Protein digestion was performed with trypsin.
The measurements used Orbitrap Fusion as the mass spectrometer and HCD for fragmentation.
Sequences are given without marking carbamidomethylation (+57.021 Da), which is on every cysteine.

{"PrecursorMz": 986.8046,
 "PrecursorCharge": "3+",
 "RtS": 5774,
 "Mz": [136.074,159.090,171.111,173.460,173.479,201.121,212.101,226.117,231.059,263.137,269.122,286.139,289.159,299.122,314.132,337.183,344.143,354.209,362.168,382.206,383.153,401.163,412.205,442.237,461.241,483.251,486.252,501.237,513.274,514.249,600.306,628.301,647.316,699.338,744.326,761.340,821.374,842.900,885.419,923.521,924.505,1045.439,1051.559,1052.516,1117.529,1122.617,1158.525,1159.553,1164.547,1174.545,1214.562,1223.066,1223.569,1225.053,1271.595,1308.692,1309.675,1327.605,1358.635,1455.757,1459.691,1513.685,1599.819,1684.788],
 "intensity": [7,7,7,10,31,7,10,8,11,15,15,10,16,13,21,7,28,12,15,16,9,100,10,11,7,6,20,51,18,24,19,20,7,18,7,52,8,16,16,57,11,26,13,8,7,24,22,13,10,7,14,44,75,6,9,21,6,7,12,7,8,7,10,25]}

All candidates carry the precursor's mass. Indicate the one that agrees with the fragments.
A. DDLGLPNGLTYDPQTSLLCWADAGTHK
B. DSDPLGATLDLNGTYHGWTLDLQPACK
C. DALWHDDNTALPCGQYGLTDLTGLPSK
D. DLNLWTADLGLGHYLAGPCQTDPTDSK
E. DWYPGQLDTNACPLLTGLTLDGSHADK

A

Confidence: confident, 99%
Assignments: 136.07 (imm. Y) | 159.09 (imm. W) | 171.11 (int(LG)) | 201.12 (int(SL)) | 212.10 (int(PN)) | 226.12 (int(PQ)) | 231.06 (b2+) | 269.12 (int(PNG)) | 286.14 (int(DLG)) | 344.14 (b3+) | 382.21 (int(GLPN)) | 383.15 (b4-H2O+) | 401.16 (b4+) | 442.24 (y4+) | 483.25 (int(PNGLT)) | 486.25 (a5+) | 513.27 (y5+) | 514.25 (b5+) | 628.30 (y6+) | 699.34 (y7+) | 842.90 (y15++) | 885.42 (y8+) | 1045.44 (y9+) | 1117.53 (y20++) | 1158.53 (y10+) | 1159.55 (b11+) | 1174.55 (y21++) | 1214.56 (y22-NH3++) | 1223.07 (y22++) | 1223.57 (y22++ isotope) | 1271.60 (y11+) | 1358.64 (y12+) | 1459.69 (y13+) | 1684.79 (y15+)
Another precursor seems to contribute: DVFVWYLTEGCESQIK/2 at m/z 987.47, with 362.17 (b3+) | 647.32 (b5+) | 821.37 (y7+) | 1164.55 (y10+) | 1327.61 (y11+) | 1513.69 (y12+)